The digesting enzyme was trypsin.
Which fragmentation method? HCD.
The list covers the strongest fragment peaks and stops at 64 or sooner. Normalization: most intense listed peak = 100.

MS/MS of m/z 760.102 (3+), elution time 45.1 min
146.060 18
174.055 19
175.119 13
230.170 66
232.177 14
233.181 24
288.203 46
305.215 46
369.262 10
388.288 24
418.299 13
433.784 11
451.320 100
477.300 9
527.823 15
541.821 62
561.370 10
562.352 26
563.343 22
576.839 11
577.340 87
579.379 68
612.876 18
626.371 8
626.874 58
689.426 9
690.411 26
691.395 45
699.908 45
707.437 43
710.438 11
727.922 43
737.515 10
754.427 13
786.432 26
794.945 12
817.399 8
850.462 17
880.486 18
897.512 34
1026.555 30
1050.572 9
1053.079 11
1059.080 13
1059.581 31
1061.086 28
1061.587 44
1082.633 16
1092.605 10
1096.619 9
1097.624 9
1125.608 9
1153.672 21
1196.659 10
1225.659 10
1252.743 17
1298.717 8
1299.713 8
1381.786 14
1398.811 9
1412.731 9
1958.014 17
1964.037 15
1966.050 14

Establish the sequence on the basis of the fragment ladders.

Neutral mass 2277.284 Da (precursor m/z 760.102, 3+).

y series (read from the C-terminus; start 19.018, water plus a proton):
y1 451.320: +432.302 = K(+304.21)
y2 579.379: +128.059 = Q
y3 707.437: +128.058 = Q
y4 897.512: +190.075 = W(+3.99)
y5 1026.555: +129.043 = E
y7 1196.659: +170.104 = a gap (could be A + V, or G + L/I, in either order)
y9 1412.731: +216.072 = a gap (could be D + T, or E + S, in either order)
Last y -> MH+ (whole peptide): 865.56 = a gap (could be E + K(+304.21), after taking off the terminal +304.21, in either order)

b series (read from the N-terminus; start 1.007, a proton):
b1 737.515: +736.508 = K(+304.21) with the terminal +304.21
b? 1082.633: +345.118 = an unassigned stretch
b? 1153.672: +71.039 = A
b? 1252.743: +99.071 = V
b? 1381.786: +129.043 = E

Joining the ladders at b 737.515 and y 1412.731: 129.05 = E

Together the steps give (tmtpro)-K(tmtpro)E{216.072}AVEW(kyn)QQK(tmtpro), with each open stretch written as its mass.

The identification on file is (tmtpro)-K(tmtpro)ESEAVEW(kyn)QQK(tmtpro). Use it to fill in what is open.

216.072 = SE (calculated 216.075)
Whole peptide: calculated 2277.279 Da, measured 2277.284.

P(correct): 0.90
Assignments:
451.32 → y1+
579.38 → y2+
707.44 → y3+
897.51 → y4+
1026.56 → y5+
1196.66 → y7+
1412.73 → y9+
737.52 → b1+
369.26 → b1++
433.78 → b2++
477.30 → b3++
1082.63 → b4+
541.82 → b4++
1153.67 → b5+
577.34 → b5++
1252.74 → b6+
626.87 → b6++
1381.79 → b7+
691.40 → b7++
786.43 → b8++
850.46 → b9++
561.37 → y2-H2O+
562.35 → y2-NH3+
689.43 → y3-H2O+
690.41 → y3-NH3+
880.49 → y4-NH3+
754.43 → p-NH3+++
305.22 → whole tag